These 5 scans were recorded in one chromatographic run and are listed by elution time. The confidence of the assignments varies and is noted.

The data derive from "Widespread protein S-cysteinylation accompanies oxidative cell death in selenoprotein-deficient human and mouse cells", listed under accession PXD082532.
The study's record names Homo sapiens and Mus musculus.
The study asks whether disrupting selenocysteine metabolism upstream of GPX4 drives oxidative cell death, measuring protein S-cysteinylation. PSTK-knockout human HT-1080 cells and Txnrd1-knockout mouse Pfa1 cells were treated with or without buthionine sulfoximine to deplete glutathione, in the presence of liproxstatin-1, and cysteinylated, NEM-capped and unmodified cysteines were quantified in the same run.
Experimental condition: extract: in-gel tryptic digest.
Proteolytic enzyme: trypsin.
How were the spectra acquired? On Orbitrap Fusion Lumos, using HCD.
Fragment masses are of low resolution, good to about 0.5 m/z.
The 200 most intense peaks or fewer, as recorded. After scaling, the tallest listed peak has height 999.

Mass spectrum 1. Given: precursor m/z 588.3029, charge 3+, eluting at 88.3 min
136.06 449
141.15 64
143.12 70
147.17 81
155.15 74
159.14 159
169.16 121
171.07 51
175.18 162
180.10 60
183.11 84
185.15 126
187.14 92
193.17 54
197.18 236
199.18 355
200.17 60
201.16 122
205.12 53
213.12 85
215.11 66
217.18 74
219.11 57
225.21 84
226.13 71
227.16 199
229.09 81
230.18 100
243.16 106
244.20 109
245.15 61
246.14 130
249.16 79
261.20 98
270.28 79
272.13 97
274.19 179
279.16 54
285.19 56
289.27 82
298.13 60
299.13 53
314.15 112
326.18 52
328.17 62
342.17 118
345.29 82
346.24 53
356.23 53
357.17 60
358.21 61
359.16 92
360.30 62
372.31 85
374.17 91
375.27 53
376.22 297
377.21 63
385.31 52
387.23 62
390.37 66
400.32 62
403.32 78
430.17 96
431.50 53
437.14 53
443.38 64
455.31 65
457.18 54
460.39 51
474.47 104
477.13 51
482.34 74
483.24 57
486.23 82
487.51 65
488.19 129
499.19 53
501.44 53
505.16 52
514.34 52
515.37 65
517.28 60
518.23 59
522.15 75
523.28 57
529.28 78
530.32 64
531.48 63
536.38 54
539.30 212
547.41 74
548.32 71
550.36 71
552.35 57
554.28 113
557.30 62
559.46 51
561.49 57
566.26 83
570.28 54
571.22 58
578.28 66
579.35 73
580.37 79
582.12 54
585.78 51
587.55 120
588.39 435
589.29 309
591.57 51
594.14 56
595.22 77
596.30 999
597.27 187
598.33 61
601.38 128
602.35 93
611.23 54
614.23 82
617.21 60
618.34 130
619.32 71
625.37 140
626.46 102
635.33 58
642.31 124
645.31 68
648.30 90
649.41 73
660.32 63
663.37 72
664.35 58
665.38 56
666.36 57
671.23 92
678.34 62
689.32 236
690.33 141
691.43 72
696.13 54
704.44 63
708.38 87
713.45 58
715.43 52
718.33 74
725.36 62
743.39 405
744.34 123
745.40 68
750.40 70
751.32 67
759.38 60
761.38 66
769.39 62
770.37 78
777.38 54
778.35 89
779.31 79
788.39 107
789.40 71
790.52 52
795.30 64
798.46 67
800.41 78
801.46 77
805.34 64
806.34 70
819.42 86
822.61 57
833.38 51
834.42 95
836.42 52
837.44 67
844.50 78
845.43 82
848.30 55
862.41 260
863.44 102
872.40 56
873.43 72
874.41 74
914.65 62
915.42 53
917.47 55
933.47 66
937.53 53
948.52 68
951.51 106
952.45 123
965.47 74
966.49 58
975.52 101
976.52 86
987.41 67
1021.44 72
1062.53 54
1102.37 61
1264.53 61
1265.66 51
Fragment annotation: no ion series assigned
Likeliest peptide: no reliable match

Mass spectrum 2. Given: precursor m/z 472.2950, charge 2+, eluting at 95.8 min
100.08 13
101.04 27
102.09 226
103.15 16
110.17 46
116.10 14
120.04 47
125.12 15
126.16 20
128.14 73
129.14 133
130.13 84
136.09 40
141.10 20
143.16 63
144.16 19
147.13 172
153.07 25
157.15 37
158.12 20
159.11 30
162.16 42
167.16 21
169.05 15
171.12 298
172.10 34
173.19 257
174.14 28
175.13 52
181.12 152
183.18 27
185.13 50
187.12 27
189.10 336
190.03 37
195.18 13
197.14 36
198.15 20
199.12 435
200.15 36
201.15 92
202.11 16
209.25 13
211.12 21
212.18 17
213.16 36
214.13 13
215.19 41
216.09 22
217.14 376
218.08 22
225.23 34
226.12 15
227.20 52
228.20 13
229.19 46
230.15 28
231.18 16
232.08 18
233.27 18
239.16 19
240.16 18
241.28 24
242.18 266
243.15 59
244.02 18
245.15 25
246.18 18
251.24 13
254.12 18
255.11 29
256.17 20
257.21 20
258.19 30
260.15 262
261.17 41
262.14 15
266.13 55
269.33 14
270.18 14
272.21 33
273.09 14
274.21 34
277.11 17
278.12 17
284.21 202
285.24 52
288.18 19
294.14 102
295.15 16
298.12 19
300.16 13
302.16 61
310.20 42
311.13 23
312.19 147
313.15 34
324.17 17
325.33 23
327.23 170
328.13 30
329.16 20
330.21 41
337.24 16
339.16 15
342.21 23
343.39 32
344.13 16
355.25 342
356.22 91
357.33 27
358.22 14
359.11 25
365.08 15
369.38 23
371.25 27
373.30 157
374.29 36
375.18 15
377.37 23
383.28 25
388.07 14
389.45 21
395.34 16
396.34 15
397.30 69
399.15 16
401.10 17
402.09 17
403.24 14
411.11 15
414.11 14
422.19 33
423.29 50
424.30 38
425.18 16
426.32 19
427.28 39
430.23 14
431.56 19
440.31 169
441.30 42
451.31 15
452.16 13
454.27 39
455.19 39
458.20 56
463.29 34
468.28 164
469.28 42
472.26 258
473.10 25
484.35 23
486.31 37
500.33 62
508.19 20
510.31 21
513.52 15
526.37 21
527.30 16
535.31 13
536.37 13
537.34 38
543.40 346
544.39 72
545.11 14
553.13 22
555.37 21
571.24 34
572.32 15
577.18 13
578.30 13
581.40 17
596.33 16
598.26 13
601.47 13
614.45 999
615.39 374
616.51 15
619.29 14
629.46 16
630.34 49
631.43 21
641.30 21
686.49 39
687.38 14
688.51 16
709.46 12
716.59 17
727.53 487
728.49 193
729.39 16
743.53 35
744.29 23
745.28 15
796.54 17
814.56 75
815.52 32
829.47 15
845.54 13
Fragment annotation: y1 = 147.13, y2 = 260.15, y3 = 373.30, y5 = 543.40, y6 = 614.45, y7 = 727.53, y8 = 814.56, b2 = 217.14, b3 = 330.21, b5 = 458.20, b6 = 571.24, y1-H2O = 129.14, y2-H2O = 242.18, y3-H2O = 355.25, y5-NH3 = 526.37, b2-H2O = 199.12, b3-H2O = 312.19, b5-H2O = 440.31, a1 = 102.09, a2 = 189.10, a3 = 302.16, y3 M+1 = 374.29, b5-H2O M+1 = 441.30, y5 M+1 = 544.39, b6 M+1 = 572.32, y6 M+1 = 615.39, y7 M+1 = 728.49, y8 M+1 = 815.52
Likeliest peptide: (+42.01)-SSIAGLLLK [0.85]
Backbone bonds with an ion: 8 of 8
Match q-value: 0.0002
Order not fixed by the main ion series: none

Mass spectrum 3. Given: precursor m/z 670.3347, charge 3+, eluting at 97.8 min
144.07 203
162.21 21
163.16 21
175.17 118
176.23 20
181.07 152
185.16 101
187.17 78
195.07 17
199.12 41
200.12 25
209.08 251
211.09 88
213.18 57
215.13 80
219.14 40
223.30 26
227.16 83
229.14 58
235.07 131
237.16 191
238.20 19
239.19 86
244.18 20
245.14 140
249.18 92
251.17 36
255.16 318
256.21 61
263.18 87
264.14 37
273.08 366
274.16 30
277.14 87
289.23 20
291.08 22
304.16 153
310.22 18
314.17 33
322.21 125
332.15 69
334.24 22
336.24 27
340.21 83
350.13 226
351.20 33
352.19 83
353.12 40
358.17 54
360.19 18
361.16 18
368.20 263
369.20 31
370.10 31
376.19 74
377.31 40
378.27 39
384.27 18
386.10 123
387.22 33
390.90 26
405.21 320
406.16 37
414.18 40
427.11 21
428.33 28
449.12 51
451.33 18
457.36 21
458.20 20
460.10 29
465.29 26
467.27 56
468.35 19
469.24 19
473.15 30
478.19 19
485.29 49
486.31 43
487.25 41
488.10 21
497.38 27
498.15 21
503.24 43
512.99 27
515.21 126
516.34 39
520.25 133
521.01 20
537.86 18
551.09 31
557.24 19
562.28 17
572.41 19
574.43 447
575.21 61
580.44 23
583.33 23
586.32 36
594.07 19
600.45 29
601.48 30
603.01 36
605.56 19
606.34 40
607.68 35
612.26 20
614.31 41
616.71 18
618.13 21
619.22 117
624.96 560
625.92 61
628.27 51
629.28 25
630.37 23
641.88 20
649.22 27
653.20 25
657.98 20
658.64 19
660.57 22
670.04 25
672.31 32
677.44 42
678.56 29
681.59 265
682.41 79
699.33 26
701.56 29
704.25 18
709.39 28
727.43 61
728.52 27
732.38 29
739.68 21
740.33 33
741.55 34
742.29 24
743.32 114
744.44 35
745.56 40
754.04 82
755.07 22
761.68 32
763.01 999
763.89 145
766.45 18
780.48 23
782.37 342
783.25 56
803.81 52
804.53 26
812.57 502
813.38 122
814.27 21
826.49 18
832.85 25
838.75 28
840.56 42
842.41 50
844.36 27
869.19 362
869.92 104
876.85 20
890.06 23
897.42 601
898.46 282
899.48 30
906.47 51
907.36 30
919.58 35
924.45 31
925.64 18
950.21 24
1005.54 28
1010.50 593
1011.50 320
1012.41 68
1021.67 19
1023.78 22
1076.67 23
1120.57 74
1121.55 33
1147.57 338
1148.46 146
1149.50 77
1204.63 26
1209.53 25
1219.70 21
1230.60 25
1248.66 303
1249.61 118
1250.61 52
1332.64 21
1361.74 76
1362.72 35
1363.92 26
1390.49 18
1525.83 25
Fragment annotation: y1 = 175.17, y2 = 304.16, y3 = 405.21, y4 = 520.25, y5 = 619.22, y6 = 782.37, y7 = 897.42, y8 = 1010.50, y9 = 1147.57, y9++ = 574.43, y10 = 1248.66, y10++ = 624.96, y11 = 1361.74, y11++ = 681.59, y12++ = 763.01, y13++ = 812.57, y14++ = 869.19, b2 = 273.08, b3 = 386.10, b4 = 485.29, y12-H2O++ = 754.04, b2-H2O = 255.16, b3-H2O = 368.20, b4-H2O = 467.27, b6-H2O = 743.32, a1 = 144.07, a2 = 245.14, a3 = 358.17, b3-H2O M+1 = 369.20, y3 M+1 = 406.16, b4-H2O M+1 = 468.35, b6-H2O M+1 = 744.44, y6 M+1 = 783.25, y7 M+1 = 898.46, y8 M+1 = 1011.50, y9 M+1 = 1148.46, y10 M+1 = 1249.61, y11 M+1 = 1362.72
Likeliest peptide: (+42.01)-ETLVYLTHLDYVDTER [0.85]
Backbone bonds with an ion: 14 of 15
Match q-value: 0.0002
Taxon: Homo sapiens
Order not fixed by the main ion series: E1-T2

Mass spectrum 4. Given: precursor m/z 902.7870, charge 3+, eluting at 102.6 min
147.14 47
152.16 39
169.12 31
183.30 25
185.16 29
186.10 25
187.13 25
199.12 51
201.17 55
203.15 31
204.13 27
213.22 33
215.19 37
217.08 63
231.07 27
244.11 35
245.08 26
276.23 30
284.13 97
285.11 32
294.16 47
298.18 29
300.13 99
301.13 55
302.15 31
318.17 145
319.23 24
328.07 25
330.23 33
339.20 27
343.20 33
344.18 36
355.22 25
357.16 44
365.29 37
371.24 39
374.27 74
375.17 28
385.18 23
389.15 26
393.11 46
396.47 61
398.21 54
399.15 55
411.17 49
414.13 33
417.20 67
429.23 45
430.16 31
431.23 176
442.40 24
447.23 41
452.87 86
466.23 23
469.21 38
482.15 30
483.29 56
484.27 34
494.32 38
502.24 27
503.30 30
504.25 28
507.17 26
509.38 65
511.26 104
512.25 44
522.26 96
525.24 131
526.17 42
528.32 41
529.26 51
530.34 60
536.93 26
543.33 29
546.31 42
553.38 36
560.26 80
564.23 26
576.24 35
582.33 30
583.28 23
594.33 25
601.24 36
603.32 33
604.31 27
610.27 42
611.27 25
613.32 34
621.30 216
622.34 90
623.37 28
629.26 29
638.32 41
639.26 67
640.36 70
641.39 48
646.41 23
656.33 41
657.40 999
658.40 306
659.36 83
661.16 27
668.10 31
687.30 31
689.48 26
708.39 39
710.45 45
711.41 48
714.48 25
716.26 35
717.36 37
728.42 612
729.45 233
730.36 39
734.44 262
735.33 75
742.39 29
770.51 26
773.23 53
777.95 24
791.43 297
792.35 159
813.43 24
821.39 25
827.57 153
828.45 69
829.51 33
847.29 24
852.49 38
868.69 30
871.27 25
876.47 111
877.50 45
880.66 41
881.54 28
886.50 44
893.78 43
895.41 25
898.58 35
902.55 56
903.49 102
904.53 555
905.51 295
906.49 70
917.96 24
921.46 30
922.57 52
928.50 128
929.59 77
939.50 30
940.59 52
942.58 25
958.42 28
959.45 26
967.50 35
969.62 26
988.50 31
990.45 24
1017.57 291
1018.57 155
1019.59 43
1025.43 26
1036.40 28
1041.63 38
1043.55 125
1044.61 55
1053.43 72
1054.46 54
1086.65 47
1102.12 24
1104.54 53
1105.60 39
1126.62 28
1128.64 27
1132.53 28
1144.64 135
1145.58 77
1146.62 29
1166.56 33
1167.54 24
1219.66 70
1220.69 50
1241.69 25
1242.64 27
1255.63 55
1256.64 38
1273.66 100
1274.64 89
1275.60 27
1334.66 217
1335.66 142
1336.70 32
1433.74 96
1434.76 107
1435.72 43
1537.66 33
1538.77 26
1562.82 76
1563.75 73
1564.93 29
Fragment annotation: y1 = 147.14, y3 = 374.27, y4 = 503.30, y5 = 560.26, y6 = 657.40, y7 = 728.42, y8 = 827.57, y9 = 928.50, y10 = 1043.55, y11 = 1144.64, y12 = 1273.66, b2 = 294.16, b4 = 522.26, b5 = 621.30, b6 = 734.44, b7 = 791.43, b8++ = 452.87, b9 = 1017.57, b10 = 1104.54, b11 = 1219.66, b12 = 1334.66, b13 = 1433.74, b14 = 1562.82, a8 = 876.47, b5 M+1 = 622.34, y6 M+1 = 658.40, y7 M+1 = 729.45, b6 M+1 = 735.33, b7 M+1 = 792.35, y8 M+1 = 828.45, y9 M+1 = 929.59, b9 M+1 = 1018.57, y10 M+1 = 1044.61, b10 M+1 = 1105.60, y11 M+1 = 1145.58, b11 M+1 = 1220.69, y12 M+1 = 1274.64, b12 M+1 = 1335.66, b13 M+1 = 1434.76, b14 M+1 = 1563.75
Likeliest peptide: (+42.01)-HNVEVLGILSDDVETDTVAPGENLK [0.50]

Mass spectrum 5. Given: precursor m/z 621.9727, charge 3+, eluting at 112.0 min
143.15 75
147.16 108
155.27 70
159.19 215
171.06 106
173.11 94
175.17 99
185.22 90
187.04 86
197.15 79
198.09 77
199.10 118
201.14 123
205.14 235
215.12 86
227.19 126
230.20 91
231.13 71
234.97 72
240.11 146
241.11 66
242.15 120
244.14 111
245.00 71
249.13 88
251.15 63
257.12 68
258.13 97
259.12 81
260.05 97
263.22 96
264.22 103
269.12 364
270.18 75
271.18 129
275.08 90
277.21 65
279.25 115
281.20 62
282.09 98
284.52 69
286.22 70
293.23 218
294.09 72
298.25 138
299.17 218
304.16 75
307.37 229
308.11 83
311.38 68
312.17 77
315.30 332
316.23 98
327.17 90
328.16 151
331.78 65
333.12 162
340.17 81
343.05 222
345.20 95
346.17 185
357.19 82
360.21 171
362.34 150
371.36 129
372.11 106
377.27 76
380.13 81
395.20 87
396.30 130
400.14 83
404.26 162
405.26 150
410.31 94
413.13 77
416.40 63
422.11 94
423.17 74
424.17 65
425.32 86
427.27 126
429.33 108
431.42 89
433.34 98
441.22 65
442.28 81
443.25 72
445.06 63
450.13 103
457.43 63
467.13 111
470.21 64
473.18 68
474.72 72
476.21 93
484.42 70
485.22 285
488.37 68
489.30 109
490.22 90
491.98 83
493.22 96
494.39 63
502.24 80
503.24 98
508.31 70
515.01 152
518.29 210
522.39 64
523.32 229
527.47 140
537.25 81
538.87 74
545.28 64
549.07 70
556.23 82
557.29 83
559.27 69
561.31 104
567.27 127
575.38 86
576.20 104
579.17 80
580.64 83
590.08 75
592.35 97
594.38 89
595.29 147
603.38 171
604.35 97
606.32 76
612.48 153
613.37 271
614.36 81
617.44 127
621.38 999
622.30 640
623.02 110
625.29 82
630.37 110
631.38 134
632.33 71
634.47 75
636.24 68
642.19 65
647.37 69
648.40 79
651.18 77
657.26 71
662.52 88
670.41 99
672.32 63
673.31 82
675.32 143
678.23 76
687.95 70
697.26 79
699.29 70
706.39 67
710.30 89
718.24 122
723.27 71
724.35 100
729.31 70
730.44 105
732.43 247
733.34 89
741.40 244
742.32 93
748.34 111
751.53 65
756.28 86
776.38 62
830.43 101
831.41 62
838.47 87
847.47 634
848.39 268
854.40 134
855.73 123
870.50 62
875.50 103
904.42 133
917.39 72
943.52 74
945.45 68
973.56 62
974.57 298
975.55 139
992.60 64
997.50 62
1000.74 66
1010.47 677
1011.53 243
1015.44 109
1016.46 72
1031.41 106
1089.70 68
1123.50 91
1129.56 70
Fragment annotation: y1 = 147.16, y2 = 333.12, y3 = 404.26, y4 = 518.29, y5 = 631.38, y6 = 732.43, y8 = 1010.47, b1 = 171.06, b2 = 299.17, b3 = 485.22, b5 = 741.40, b6 = 854.40, y2-H2O = 315.30, b4-H2O = 595.29, a1 = 143.15, a2 = 271.18, b4 or y5-H2O = 613.37, b9++ or y10-H2O++ = 617.44, y7 or y13++ = 847.47, imm. W = 159.19, y5 M+1 = 632.33, y6 M+1 = 733.34, b5 M+1 = 742.32, y8 M+1 = 1011.53
Likeliest peptide: (+42.01)-QQWQQLYDTLNAWK [0.90]
Backbone bonds with an ion: 11 of 13
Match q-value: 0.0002
Order not fixed by the main ion series: Y7-D8